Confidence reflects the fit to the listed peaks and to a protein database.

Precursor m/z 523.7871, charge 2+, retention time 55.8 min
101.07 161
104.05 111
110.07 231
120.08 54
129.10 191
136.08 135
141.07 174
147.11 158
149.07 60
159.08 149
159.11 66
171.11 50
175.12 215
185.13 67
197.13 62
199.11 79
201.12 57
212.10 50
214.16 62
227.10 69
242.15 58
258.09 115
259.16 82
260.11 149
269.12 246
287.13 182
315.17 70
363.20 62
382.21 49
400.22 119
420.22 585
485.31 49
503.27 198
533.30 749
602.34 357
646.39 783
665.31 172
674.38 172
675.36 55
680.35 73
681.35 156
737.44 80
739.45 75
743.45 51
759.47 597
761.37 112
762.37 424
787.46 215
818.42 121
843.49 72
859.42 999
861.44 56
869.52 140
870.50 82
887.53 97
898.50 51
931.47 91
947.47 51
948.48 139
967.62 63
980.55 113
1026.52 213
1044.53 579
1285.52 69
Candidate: MQINAASALK
Reliability: very likely
Competing matches: none
PTMs: none
Formula: C44H79N13O14S
Theoretical neutral mass: 1045.5590 Da
Share of listed intensity explained: 9%
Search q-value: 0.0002
Protein match: Myosin motor domain-containing protein (g.36816, A0A1B6GI89)
Order not shown by the fragments: M1-Q2, N4-L9
Peak labels: 147.11 (y1); 674.38 (y7); 787.46 (y8); 260.11 (b2); 129.10 (y1-H2O); 898.50 (y9-NH3); 104.05 (M immonium)
Probably co-isolated: GTQLLIGSTR (2+, m/z 523.30): 159.08 (b2); 175.12 (y1); 287.13 (b3); 363.20 (y3); 400.22 (b4); 420.22 (y4); 533.30 (y5); 646.39 (y6); 759.47 (y7); 887.53 (y8)

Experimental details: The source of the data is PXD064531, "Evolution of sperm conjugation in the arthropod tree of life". Experimental condition: organism: Cuerna striata; material: spermatostyles (pooled from several males); extract: SDS-PAGE gel slice, in-gel tryptic digest; fraction: gel slice 2. Digest: trypsin. The spectra were recorded on Orbitrap Fusion Lumos.